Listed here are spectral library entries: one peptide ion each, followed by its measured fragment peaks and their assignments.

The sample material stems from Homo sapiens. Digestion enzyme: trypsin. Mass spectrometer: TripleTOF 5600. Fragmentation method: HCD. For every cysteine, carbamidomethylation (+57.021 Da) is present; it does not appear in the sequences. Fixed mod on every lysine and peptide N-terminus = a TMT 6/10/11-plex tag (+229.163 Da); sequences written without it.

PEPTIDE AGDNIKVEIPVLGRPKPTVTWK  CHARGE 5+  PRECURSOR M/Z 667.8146
1690.977;8
969.612;27 = y13(2+)+i
969.110;14 = y13(2+)
960.581;12 = y6
924.055;48
923.538;17
923.023;8
823.500;8
796.491;23
796.241;28
795.990;13
717.413;14
708.446;10 = y8(2+)+i
707.945;8 = y8(2+)
700.410;16
699.925;9 = b9(2+)
672.389;7
663.404;14 = y3
646.745;9
643.382;26 = b8(2+)
587.302;18 = b4
578.860;9 = b7(2+)
562.357;9 = y2
529.327;18 = b6(2+)
473.257;21 = b3
386.261;13
376.277;44 = y1
351.746;9
343.254;7
263.681;10
248.181;50
230.170;100 = cleaved tag
186.153;8
178.330;9
175.119;12
173.150;8
159.091;11 = imm(W)
136.076;7
120.081;14
110.071;19
Confidence: firm, 99%